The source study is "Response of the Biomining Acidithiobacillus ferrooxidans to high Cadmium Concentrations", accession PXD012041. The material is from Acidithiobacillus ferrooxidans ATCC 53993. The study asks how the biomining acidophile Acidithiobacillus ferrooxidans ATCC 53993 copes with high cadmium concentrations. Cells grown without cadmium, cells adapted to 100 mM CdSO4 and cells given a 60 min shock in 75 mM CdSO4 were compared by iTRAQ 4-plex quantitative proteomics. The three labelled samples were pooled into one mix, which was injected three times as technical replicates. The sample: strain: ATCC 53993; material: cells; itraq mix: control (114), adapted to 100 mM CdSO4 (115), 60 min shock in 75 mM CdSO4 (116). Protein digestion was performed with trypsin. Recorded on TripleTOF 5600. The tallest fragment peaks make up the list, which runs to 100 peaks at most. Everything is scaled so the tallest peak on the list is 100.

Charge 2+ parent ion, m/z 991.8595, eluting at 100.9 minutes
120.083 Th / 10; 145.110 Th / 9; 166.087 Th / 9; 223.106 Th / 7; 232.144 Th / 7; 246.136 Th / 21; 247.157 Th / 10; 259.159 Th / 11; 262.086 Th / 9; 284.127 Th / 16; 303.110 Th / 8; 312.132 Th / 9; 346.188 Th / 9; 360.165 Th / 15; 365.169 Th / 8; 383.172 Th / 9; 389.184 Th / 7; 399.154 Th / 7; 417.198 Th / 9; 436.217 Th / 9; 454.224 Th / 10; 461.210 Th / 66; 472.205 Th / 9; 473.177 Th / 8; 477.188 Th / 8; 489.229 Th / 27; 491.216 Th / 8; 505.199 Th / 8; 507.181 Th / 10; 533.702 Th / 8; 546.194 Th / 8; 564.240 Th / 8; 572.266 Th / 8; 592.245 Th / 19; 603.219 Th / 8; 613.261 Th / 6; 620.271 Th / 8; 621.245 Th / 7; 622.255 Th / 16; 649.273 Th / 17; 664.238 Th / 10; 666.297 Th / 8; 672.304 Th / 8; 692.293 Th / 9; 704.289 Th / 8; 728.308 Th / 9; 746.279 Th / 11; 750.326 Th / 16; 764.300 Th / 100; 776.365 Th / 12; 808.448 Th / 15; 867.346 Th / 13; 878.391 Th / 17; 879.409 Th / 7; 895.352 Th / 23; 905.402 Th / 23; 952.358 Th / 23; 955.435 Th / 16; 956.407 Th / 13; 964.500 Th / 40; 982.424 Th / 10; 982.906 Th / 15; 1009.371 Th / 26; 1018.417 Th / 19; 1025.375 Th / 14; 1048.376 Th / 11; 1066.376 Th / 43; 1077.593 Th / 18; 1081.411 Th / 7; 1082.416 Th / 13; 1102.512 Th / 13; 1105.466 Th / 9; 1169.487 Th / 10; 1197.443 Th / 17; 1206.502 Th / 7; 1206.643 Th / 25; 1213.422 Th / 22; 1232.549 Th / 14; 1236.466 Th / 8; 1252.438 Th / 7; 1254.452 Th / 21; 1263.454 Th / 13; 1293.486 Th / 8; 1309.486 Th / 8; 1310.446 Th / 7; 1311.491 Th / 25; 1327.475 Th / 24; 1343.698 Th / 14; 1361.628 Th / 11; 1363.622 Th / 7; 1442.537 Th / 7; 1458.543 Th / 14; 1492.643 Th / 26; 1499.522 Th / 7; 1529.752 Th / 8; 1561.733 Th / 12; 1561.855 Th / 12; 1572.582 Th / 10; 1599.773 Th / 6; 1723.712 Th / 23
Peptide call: (+144.10)-SGGDMGDMGGGMGGM(+15.99)GGMGGF (confidence 50%); or (+144.10)-SGGDMGDMGGGMGGMGGM(+15.99)GGF (confidence 40%); or (+144.10)-SGGDMGDMGGGM(+15.99)GGMGGMGGF (confidence 10%)
Localization is not certain.
From protein: Chaperonin GroEL (groEL, B5EN19)
Assignments for the first candidate:
immonium F 120.083
intact tag 145.110
y1 166.087
y2 223.106
b1 232.144
internal-GGM(+15.99) 262.086
internal-MGGG 303.110
b3 346.188
b4 461.210
b5 592.245
b6 649.273
b7-H2O 746.279
b7 764.300
a8 867.346
b8 895.352
b9 952.358
b10 1009.371
b11-H2O 1048.376
b12 1197.443
b13-H2O 1236.466
b13 1254.452
b14-H2O 1293.486
b14 1311.491
b15 1458.543
b17 1572.582